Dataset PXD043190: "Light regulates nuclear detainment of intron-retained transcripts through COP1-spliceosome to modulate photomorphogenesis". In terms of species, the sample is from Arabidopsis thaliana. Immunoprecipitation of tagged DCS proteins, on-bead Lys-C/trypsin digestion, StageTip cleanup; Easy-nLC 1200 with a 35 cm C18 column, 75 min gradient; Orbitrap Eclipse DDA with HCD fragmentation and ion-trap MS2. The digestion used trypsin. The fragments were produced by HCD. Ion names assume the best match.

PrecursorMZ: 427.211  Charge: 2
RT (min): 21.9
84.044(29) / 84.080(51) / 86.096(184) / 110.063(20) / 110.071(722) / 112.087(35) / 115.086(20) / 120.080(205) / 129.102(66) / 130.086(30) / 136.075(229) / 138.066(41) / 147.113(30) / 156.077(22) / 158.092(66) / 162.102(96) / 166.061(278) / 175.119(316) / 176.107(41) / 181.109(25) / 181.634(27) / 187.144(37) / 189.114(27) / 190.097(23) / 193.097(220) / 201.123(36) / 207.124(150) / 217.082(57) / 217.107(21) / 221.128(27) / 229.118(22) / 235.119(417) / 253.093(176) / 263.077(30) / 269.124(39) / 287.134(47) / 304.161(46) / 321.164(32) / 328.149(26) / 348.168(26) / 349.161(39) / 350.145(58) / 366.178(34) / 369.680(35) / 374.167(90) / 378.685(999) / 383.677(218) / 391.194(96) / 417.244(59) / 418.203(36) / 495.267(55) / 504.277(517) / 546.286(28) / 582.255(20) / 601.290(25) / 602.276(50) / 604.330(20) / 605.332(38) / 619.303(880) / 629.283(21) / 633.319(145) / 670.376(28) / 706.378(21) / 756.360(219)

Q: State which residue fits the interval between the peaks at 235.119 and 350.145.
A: The gap equals 115.026 and corresponds to aspartate (D), which has a residue mass of 115.027.

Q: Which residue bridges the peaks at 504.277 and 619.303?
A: Observed difference: 115.026. Matching residue: aspartate (D). Residue mass: 115.027.

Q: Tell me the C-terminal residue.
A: Arginine, R.

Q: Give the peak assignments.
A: {"y1 +R": 175.119, "y2 +E": 304.161, "y3 +S": 391.194, "y4 +I": 504.277, "y5 +D": 619.303, "y6 +H": 756.360, "y6^2+": 378.685, "b2 +PH": 235.119, "b3 +D": 350.145, "y1-NH3": 158.092, "y2-NH3": 287.134, "y3-NH3": 374.167, "y5-H2O": 601.290, "y5-NH3": 602.276, "y6-H2O^2+": 369.680, "b2-H2O": 217.107, "a2": 207.124, "parent-H2O^2+": 418.203, "IS internal": 201.123, "SE internal": 217.082, "DI internal": 229.118, "HD internal": 253.093, "HDI internal": 366.178, "imm(E-H2O)": 84.044, "imm(L/I)": 86.096, "imm(H)": 110.071, "imm(R-NH3)": 112.087}

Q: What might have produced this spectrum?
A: PHDISER (prob. 99%)

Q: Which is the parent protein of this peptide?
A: Uridine/cytidine kinase UKL1, chloroplastic (UKL1, Q9FKS0), residues 390 to 396 (shared; other genes: 1).